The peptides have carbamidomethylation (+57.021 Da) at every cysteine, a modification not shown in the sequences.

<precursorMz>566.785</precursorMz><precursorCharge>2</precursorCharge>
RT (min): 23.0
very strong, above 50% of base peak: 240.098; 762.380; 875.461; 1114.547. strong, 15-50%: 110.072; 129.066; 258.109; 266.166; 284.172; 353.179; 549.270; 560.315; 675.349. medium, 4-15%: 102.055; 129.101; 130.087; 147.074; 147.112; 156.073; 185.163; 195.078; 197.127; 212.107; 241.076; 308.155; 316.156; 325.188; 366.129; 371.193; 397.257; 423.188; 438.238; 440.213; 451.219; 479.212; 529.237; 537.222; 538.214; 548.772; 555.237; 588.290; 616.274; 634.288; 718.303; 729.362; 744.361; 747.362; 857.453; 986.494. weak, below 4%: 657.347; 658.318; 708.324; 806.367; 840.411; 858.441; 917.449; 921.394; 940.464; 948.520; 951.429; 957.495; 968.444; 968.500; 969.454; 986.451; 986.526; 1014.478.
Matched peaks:
  102.055 a1
  110.072 immonium H
  129.101 y1-18
  130.087 y1-17
  147.112 y1
  240.098 b2-18
  258.109 b2
  284.172 y2
  353.179 b3-18
  366.129 internal SDY
  371.193 b3
  397.257 y3
  438.238 y7(2+)
  440.213 b4-18
  479.212 internal LSDY
  529.237 internal DYIH
  555.237 b5-18
  560.315 y4
  657.347 y5-18
  658.318 y5-17
  675.349 y5
  718.303 b6-18
  744.361 y6-18
  762.380 y6
  857.453 y7-18
  858.441 y7-17
  875.461 y7
  968.444 b8-18
  986.451 b8
  986.494 y8-17
Assignment: EQLSDYIHK (99%)
Monoisotopic mass: 1131.5560 Da; Intensity explained: 66%; Cleavages seen: 7 of 8; Protein: Citrate synthase (LOC101500149, A0A1S3EKM3); Residues whose order the peaks leave open: E1-Q2

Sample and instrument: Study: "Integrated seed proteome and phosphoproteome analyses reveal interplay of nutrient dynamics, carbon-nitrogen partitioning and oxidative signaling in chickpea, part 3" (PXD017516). Taxonomy: Cicer arietinum. The digestion used trypsin. MS instrument: TripleTOF 6600.